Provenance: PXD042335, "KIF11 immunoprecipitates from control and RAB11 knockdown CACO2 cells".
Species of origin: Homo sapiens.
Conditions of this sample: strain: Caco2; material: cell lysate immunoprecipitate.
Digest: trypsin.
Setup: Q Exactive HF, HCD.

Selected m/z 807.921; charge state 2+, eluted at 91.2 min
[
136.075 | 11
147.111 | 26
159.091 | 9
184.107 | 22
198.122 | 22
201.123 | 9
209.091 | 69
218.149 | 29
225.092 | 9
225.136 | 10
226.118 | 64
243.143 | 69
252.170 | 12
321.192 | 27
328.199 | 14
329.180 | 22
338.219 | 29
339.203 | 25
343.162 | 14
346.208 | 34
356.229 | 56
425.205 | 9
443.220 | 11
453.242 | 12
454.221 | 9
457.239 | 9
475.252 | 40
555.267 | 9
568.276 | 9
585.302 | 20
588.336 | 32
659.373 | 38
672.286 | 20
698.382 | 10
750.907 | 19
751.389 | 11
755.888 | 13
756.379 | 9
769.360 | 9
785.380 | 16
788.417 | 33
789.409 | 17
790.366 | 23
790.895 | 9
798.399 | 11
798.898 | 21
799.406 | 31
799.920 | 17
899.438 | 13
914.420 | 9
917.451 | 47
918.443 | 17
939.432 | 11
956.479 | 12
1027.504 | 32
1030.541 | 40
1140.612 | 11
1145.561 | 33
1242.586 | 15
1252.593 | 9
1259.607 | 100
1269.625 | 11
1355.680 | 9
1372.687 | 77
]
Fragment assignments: 147.111 -> y(1) +K, 218.149 -> y(2) +A, 346.208 -> y(3) +Q, 475.252 -> y(4) +Q(deam), 588.336 -> y(5) +L, 659.373 -> y(6) +A, 788.417 -> y(7) +E, 917.451 -> y(8) +E, 1030.541 -> y(9) +L, 1145.561 -> y(10) +D, 1259.607 -> y(11) +N, 1372.687 -> y(12) +L, 750.907 -> y(13)(2+) +K, 243.143 -> b(2) +NK, 356.229 -> b(3) +L, 585.302 -> b(5) +ND, 698.382 -> b(6) +L, 956.479 -> b(8) +EE, 1027.504 -> b(9) +A, 1140.612 -> b(10) +L, 1269.625 -> b(11) +Q(deam), 201.123 -> y(2)-NH3, 328.199 -> y(3)-H2O, 329.180 -> y(3)-NH3, 457.239 -> y(4)-H2O, 899.438 -> y(8)-H2O, 1242.586 -> y(11)-NH3, 1355.680 -> y(12)-NH3, 225.136 -> b(2)-H2O, 226.118 -> b(2)-NH3, 338.219 -> b(3)-H2O, 339.203 -> b(3)-NH3, 453.242 -> b(4)-NH3, 568.276 -> b(5)-NH3, 939.432 -> b(8)-NH3, 1252.593 -> b(11)-NH3, 799.406 -> precursor-NH3(2+), 343.162 -> int. LND
ID: NKLNDLEEALQ(deam)QAK (prob. 99%)
Elemental formula: C68H115N19O26
Monoisotopic mass: 1613.8261 Da
Explained intensity: 72%
Taxon: Homo sapiens
Measured neutral mass: 1613.827 Da
Residues whose order the peaks leave open: none